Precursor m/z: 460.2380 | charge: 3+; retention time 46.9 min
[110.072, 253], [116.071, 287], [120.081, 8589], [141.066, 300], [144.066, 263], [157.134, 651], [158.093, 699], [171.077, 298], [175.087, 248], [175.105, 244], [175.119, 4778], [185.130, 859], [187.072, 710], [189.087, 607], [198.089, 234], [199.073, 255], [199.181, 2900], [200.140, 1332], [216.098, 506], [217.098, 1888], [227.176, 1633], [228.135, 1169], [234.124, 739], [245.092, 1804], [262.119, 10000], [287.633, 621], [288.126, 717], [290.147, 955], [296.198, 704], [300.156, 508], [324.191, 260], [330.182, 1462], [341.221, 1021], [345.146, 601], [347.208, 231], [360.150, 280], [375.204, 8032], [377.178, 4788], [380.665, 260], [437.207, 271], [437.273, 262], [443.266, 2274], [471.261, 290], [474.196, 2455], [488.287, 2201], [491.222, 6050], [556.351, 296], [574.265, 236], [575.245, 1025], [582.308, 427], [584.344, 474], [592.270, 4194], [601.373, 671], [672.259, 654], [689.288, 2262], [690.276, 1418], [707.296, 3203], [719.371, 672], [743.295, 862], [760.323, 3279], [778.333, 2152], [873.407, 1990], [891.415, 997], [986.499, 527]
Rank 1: FNLILADTNSDR
Match confidence: high, 99%
Monoisotopic mass: 1377.6888 Da
Mass error: +2.4 ppm
Matched intensity: 88%
Cleavages seen: 10 of 11
Neutral mass: 1377.692 Da
Marked peaks: 175.119 = y1+, 290.147 = y2+, 377.178 = y3+, 491.222 = y4+, 592.270 = y5+, 707.296 = y6+, 778.333 = y7+, 891.415 = y8+, 262.119 = b2+, 375.204 = b3+, 488.287 = b4+, 601.373 = b5+, 158.093 = y1-NH3+, 360.150 = y3-NH3+, 474.196 = y4-NH3+, 574.265 = y5-H2O+, 575.245 = y5-NH3+, 287.633 = y5-H2O++, 288.126 = y5-NH3++, 689.288 = y6-H2O+, 690.276 = y6-NH3+, 345.146 = y6-H2O++, 760.323 = y7-H2O+, 380.665 = y7-H2O++, 873.407 = y8-H2O+, 437.207 = y8-H2O++, 986.499 = y9-H2O+, 245.092 = b2-NH3+, 471.261 = b4-NH3+, 584.344 = b5-NH3+, 234.124 = a2+, 347.208 = a3+, 157.134 = int. LA-CO, 185.130 = int. LA, 187.072 = int. AD, 198.089 = int. TN-H2O, 199.181 = int. LI-CO, 200.140 = int. NL-CO, 216.098 = int. TN, 227.176 = int. LI, 228.135 = int. NL, 300.156 = int. LAD, 341.221 = int. NLI, 120.081 = immonium F

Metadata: Organism: Homo sapiens. The proteins had been digested by trypsin. Fragmentation | HCD.